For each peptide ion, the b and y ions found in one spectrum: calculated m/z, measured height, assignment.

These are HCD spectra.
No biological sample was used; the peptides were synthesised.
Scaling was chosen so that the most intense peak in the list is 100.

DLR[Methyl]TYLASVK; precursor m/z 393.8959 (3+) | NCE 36
147.113 | 100.0 y1
200.121 | 3.0 b3(2+)
229.118 | 17.0 b2
246.181 | 46.0 y2
333.213 | 57.0 y3
399.235 | 34.0 b3
404.250 | 99.0 y4
476.285 | 7.0 y8(2+)
500.283 | 55.0 b4
517.334 | 31.0 y5
663.346 | 61.0 b5
680.398 | 1.0 y6
776.430 | 7.0 b6

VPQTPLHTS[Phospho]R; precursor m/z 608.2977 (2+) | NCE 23
175.119 | 9.0 y1
197.128 | 10.0 b2
325.187 | 11.0 b3
426.235 | 23.0 b4
558.763 | 100.0 y9(2+)
636.372 | 5.0 b6
773.430 | 7.0 b7
790.361 | 41.0 y6
891.408 | 11.0 y7
1019.467 | 6.0 y8

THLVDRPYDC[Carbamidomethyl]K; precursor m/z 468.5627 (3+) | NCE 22
239.114 | 35.0 b2
307.143 | 37.0 y2
352.198 | 9.0 b3
361.701 | 4.0 b6(2+)
419.697 | 4.0 y6(2+)
451.266 | 1.0 b4
477.211 | 4.0 y7(2+)
526.745 | 23.0 y8(2+)
549.272 | 63.0 b9(2+)
566.293 | 1.0 b5
583.287 | 100.0 y9(2+)
629.288 | 3.0 b10(2+)
651.817 | 3.0 y10(2+)
682.286 | 3.0 y5

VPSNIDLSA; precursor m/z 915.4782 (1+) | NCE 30
197.128 | 14.0 b2
398.203 | 77.0 b4
511.287 | 54.0 b5
626.314 | 100.0 b6
739.398 | 33.0 b7
816.410 | 27.0 y8
826.430 | 14.0 b8

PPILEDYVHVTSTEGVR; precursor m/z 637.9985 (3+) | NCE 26
308.197 | 9.1 b3
493.257 | 45.5 y9(2+)
532.774 | 90.9 b9(2+)
582.308 | 36.4 b10(2+)
624.323 | 18.2 y11(2+)
632.832 | 18.2 b11(2+)
648.331 | 27.3 y6
665.350 | 18.2 b6
749.379 | 100.0 y7
802.899 | 27.3 y14(2+)
828.414 | 9.1 b7
848.447 | 45.5 y8
859.441 | 18.2 y15(2+)
907.968 | 54.5 y16(2+)
927.482 | 45.5 b8
985.506 | 18.2 y9

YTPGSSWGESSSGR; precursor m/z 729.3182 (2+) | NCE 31
265.118 | 6.0 b2
319.172 | 1.0 y3
406.204 | 2.0 y4
493.237 | 8.0 y5
597.263 | 100.0 y12(2+)
622.279 | 5.0 y6
647.787 | 4.0 y13(2+)
679.301 | 27.0 y7
865.380 | 15.0 y8
952.412 | 10.0 y9
1039.444 | 10.0 y10
1096.465 | 16.0 y11
1193.518 | 30.0 y12

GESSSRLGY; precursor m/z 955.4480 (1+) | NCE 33
187.071 | 5.0 b2
274.103 | 9.0 b3
508.288 | 8.0 y4
604.269 | 52.0 b6
717.353 | 14.0 b7
769.384 | 100.0 y7
774.374 | 14.0 b8

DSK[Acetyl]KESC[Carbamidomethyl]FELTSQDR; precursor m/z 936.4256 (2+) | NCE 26
175.119 | 20.0 y1
290.146 | 4.0 y2
373.172 | 36.0 b3
505.237 | 25.0 y4
606.284 | 34.0 y5
630.309 | 26.0 b5
717.341 | 6.0 b6
719.368 | 29.0 y6
750.343 | 49.0 y12(2+)
835.396 | 39.0 y13(2+)
848.411 | 18.0 y7
878.912 | 78.0 y14(2+)
995.479 | 27.0 y8
1153.483 | 6.0 b9
1155.510 | 31.0 y9
1242.542 | 78.0 y10
1266.567 | 9.0 b10
1371.584 | 100.0 y11
1499.679 | 27.0 y12

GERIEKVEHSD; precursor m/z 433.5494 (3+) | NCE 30
134.045 | 15.0 y1
187.071 | 6.0 b2
221.077 | 38.0 y2
293.627 | 6.0 y5(2+)
343.172 | 27.0 b3
357.201 | 5.0 b6(2+)
357.674 | 11.0 y6(2+)
358.136 | 22.0 y3
406.735 | 12.0 b7(2+)
456.257 | 20.0 b4
487.178 | 16.0 y4
539.786 | 100.0 b9(2+)
556.788 | 6.0 y9(2+)
583.302 | 6.0 b10(2+)
585.299 | 54.0 b5
586.247 | 27.0 y5
713.394 | 22.0 b6
941.505 | 4.0 b8